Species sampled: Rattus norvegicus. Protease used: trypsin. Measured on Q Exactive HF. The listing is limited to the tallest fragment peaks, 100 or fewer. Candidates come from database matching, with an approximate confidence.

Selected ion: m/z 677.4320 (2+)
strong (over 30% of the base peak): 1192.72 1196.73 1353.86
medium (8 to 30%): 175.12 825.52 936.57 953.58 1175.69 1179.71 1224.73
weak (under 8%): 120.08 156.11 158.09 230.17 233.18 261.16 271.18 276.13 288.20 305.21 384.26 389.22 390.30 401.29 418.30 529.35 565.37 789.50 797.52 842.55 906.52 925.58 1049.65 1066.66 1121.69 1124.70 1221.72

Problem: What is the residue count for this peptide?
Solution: Length: 8 residues.

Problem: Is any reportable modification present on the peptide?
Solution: Yes, the peptide is modified: a TMTpro tag on the N-terminus.

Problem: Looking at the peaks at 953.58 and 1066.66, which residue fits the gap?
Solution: The gap is 113.08, which matches leucine or isoleucine (L/I), residue mass 113.08.

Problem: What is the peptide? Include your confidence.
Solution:
1. [+304.2071]-LFLFQLLR (0.99)

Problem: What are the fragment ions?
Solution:
ion	m/z
y1	175.12
y2	288.20
y3	401.29
y4	529.35
y6	789.50
y7	936.57
b1	418.30
b2	565.37
b4	825.52
b5	953.58
b6	1066.66
y1-NH3	158.09
y2-NH3	271.18
y3-NH3	384.26
a1	390.30
a4	797.52
a5	925.58
p	1353.86
F immonium	120.08
intact tag	305.21